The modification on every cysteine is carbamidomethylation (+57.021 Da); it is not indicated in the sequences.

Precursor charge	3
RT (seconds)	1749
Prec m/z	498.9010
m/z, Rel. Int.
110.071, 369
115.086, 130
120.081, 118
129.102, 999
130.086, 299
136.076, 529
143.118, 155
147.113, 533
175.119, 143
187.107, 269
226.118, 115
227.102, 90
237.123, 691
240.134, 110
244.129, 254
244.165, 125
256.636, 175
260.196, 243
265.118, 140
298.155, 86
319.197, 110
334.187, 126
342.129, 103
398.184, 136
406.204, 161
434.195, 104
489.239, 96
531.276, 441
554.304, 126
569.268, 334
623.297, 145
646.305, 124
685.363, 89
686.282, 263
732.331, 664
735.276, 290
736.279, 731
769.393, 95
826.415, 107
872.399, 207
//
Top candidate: LM[Oxidation]HPQPEDPDTAK - 99%
Chemical formula: C63H99N17O23S | Theoretical neutral mass: 1493.6820 Da | Precursor mass error: -0.6 ppm | Intensity explained: 36% | Protein: S-arrestin (SAG, P08168) | Neutral mass: 1493.681 Da
Peak annotations:
110.071 → imm(H)
129.102 → y1-H2O+
130.086 → y1-NH3+
147.113 → y1+
319.197 → y3+
334.187 → b3-CH4SO+
342.129 → internal-PED
398.184 → b3+
531.276 → y5+
623.297 → b5+
646.305 → y6+
872.399 → y8+

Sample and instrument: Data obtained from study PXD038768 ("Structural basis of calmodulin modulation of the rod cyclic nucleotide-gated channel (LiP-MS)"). Species: Bos taurus. Sample conditions: material: rod outer segment membranes. The enzyme used for digestion was trypsin. Acquired on Orbitrap Exploris 480 with HCD.